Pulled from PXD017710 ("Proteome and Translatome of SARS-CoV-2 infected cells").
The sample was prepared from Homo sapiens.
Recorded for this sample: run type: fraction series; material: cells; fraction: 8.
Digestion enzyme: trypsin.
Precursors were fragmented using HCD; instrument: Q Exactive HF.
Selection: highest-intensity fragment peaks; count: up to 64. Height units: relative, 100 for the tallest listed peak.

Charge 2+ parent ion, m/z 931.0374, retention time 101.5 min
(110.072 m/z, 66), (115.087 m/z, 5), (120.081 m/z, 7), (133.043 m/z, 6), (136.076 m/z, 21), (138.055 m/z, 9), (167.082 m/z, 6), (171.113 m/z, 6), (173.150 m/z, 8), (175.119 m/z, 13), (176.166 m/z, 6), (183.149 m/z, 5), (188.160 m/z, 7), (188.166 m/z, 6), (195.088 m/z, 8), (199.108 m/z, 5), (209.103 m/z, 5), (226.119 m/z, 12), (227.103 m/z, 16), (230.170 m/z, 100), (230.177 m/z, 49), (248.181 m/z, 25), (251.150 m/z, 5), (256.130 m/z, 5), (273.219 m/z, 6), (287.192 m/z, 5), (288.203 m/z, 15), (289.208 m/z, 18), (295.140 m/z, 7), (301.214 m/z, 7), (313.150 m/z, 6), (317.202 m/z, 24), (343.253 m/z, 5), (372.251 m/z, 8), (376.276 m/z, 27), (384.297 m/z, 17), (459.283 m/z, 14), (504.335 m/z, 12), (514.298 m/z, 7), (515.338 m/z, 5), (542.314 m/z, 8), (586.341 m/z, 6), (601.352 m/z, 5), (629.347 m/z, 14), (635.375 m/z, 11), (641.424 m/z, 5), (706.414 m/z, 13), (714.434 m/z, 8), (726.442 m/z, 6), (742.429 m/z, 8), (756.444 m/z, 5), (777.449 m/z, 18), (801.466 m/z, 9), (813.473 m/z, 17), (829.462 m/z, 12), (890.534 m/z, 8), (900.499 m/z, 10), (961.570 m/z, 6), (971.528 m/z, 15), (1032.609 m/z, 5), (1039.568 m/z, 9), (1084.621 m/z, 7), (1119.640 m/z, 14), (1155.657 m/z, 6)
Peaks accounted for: 230.170: intact tag, 376.276: y_1, 317.202: b_1, 289.208: a_1, 777.449: y_5, 971.528: b_8, 629.347: b_4, 1119.640: y_9, 706.414: y_4, 504.335: y_2, 829.462: b_6, 635.375: y_3, 900.499: b_7, 801.466: a_6, 890.534: y_6, 742.429: b_5, 714.434: a_5, 542.314: b_3, 295.140: int(PQS-H2O), 1084.621: b_9, 961.570: y_7, 313.150: int(PQS), 1155.657: b_10, 601.352: a_4, 1032.609: y_8
Candidate: [TMT6plex]-SPQSLSAAIAAMQK[TMT6plex] - 99%
Monoisotopic mass: 1860.0545 Da | Precursor mass error: +3.1 ppm | Bonds covered: 12 of 13 | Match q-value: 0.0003 | From protein: Matrix metalloproteinase-14 (MMP14, P50281) | Organism: Homo sapiens | Order not fixed by the main ion series: P2-Q3